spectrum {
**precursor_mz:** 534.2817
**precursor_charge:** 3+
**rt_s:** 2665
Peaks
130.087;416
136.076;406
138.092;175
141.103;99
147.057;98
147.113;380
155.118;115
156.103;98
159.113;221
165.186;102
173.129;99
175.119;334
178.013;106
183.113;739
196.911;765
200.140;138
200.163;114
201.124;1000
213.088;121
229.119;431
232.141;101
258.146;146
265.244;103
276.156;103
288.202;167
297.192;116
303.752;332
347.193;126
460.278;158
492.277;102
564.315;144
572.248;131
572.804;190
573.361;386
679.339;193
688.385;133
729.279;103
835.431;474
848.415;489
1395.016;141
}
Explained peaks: 201.124 = a2, 848.415 = y7, 229.119 = b2, 130.087 = y1-NH3, 573.361 = y5, 147.113 = y1, 572.804 = y10 2+, 460.278 = y4, 258.146 = y2-H2O, 200.140 = AK internal, 688.385 = y6, 572.248 = PAKC[Carbamidomethyl]N[Deamidated] internal, 347.193 = y3, 213.088 = DP internal, 297.192 = PAK internal, 276.156 = y2
Putative peptide: EVIDPAKC[Carbamidomethyl]N[Deamidated]LLAEK - very strong
Theoretical neutral mass: 1599.8178 Da; Precursor error: +3.4 ppm; Bonds covered: 9 of 13; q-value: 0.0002; Source protein: Alpha-2-HS-glycoprotein (AHSG, A0A5F5Q0V8); Residues: 211-224; Measured neutral mass: 1599.823 Da; Residues whose order the peaks leave open: E1-V2, I3-D4, P5-K7

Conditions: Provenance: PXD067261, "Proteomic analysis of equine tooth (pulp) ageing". The sample derives from Equus caballus. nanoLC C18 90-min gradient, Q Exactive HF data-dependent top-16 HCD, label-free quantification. The sample: material: dental pulp of cheek tooth; extract: guanidine hydrochloride extract. The peptides come from proteins digested with trypsin. The instrument was Q Exactive HF.